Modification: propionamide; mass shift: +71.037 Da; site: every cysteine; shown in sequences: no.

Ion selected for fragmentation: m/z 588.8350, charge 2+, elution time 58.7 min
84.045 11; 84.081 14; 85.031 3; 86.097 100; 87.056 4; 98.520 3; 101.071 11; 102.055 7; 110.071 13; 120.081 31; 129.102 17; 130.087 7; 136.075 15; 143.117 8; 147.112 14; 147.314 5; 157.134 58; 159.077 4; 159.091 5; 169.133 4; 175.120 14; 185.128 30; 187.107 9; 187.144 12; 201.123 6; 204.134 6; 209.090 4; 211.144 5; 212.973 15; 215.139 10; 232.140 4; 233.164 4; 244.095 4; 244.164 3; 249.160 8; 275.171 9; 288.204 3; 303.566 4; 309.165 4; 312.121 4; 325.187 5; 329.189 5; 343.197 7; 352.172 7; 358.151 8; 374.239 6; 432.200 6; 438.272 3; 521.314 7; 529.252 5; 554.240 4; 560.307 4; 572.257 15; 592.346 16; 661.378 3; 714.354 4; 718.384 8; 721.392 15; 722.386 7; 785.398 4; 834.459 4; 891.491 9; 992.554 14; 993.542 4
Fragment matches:
147.112 y1
204.134 y2
275.171 y3
374.239 y4
521.314 y5
592.346 y6
721.392 y7
834.459 y8
891.491 y9
185.128 b2
343.197 b4
129.102 y1-H2O
130.087 y1-NH3
187.107 y2-NH3
325.187 b4-H2O
438.272 b5-H2O
157.134 a2
159.077 int. TG
187.144 int. IT-CO
215.139 int. IT
84.081 imm(K-NH3)
86.097 imm(L/I)
120.081 imm(F)
Proposed peptide: AITGIQ[Deamidated]AFVAGK [0.99]
PTMs: deamidation on Q6 | Formula: C54H89N13O16 | Calculated monoisotopic mass: 1175.6550 Da | Intensity explained: 59% | Backbone bonds with an ion: 10 of 11 | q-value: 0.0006 | Species: Bos taurus | Residues the ladder does not order: A1-I2

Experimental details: This one is from Bos taurus. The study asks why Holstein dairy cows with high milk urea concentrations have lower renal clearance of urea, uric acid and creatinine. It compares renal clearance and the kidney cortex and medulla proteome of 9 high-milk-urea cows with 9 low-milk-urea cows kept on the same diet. Conditions of this sample: strain: German Holstein; material: kidney cortex and medulla; medium: total mixed ration, 15% crude protein. The proteins were cleaved with trypsin. The mass spectrometer was Q Exactive HF.